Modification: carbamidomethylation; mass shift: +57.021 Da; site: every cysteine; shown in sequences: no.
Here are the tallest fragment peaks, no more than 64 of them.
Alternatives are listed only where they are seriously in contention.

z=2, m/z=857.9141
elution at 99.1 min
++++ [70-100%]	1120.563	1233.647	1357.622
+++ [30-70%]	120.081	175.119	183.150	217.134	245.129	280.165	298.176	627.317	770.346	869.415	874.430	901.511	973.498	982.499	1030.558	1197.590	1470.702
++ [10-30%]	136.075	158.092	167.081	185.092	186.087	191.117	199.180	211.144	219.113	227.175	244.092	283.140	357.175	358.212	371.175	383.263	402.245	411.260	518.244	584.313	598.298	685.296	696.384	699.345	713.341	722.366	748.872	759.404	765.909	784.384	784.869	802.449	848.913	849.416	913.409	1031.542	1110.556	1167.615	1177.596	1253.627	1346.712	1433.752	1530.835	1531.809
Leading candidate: AFAEEHEVENASLLR, probability 90%
Modified residues: none | Elemental formula: C74H115N21O26 | Theoretical neutral mass: 1713.8322 Da | Precursor error: -10.8 ppm | Explained intensity: 22% | Bonds covered: 6 of 14 | Precursor neutral mass: 1713.814 Da | Cleavage: one end was not made by the enzyme | Order taken from the database: A1-F2, A3-E5, E9-L14
Fragment annotation: {"175.119": "y1 +R", "802.449": "y7", "901.511": "y8 +V", "1030.558": "y9 +E", "1167.615": "y10 +H", "584.313": "y10^2", "748.872": "y13^2 +AEE", "219.113": "b2 +AF", "685.296": "b6", "913.409": "b8 +EV", "158.092": "y1-NH3", "191.117": "a2", "848.913": "precursor-H2O^2", "849.416": "precursor-NH3^2", "120.081": "imm(F)"}

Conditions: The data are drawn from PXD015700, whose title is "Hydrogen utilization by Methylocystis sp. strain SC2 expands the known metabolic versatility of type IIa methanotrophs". Taxonomy: Methylocystis hydrogenophila. Conditions of this sample: strain: SC2; material: cells. Cleavage enzyme: trypsin. Recorded on Q Exactive.